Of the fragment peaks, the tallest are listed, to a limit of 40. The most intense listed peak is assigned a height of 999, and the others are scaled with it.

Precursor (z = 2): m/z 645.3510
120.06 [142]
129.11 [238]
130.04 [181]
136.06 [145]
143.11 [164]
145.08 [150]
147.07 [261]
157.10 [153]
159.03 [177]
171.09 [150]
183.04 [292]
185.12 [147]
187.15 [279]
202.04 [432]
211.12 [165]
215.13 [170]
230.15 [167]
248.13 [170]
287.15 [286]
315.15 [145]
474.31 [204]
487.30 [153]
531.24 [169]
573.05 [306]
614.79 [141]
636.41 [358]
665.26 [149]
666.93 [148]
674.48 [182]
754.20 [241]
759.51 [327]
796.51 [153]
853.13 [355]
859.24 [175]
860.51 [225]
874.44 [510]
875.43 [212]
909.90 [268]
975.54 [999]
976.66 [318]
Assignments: y1+ 147.07, y2+ 248.13, y4+ 474.31, y7+ 759.51, y8+ 874.44, y9+ 975.54, y11++ 573.05, b2+ 145.08, b3+ 202.04, b4+ 315.15, b6+ 531.24, y1-H2O+ 129.11, y2-H2O+ 230.15, a4+ 287.15, precursor-H2O++ 636.41, y8+ isotope 875.43, y9+ isotope 976.66
Likeliest peptide: SGGLTDLGDLLTK
Estimated confidence: 99%
Also possible: nothing close
Mods: none; Calculated mass: 1288.6874 Da; Error: +0.0 ppm; Explained intensity: 55%; Bond coverage: 8 of 12; Protein match: Extracellular solute-binding protein family 1 (Ccel_0145, B8I4H9); Taxon: Ruminiclostridium cellulolyticum; Precursor neutral mass: 1288.687 Da; Stretches of unproven order: S1-G2, L7-D9

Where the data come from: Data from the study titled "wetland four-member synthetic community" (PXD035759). Experimental condition: organism: Ruminiclostridium cellulolyticum + Desulfovibrio vulgaris + Methanospirillum hungatei + Methanosaeta concilii; strain: H10 + Hildenborough + JF-1 + GP6; material: cells (quad-culture cell pellet); medium: modified VM medium with 10 g/L cellulose. Cleavage enzyme: trypsin. Instrument used: LTQ Orbitrap Elite. Fragmentation used: HCD. The fragment scans are low resolution (about ±0.5 m/z).